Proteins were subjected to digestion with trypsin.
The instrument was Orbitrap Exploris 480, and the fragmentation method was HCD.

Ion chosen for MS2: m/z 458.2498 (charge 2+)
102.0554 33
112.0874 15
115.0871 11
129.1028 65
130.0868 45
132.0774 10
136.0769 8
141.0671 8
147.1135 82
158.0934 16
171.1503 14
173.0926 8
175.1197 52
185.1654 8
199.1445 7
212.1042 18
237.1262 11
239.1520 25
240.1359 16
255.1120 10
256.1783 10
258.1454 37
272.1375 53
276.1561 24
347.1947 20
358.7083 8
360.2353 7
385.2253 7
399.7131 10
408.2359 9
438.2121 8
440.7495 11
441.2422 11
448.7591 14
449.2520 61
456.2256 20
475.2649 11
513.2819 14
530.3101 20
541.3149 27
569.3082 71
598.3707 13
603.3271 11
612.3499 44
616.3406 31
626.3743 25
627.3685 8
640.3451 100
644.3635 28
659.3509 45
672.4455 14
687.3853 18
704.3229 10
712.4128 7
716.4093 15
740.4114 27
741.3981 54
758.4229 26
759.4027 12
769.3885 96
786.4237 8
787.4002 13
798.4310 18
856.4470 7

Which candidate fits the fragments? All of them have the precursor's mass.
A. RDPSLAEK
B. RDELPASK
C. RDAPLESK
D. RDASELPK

A, that is, RDPSLAEK. Counting the matched b and y ions gives 9 for A, 5 for B, 5 for C and 5 for D.

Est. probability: 0.99
Interpreted peaks: immonium E (102.0554) | immonium R-NH3 (112.0874) | y1-H2O (129.1028) | y1-NH3 (130.0868) | y1 (147.1135) | b2-NH3 (255.1120) | y2-H2O (258.1454) | b2 (272.1375) | y2 (276.1561) | y3 (347.1947) | b4-H2O (438.2121) | b4 (456.2256) | a5 (541.3149) | b5 (569.3082) | a6 (612.3499) | b6 (640.3451) | y6 (644.3635) | a7 (741.3981) | b7 (769.3885)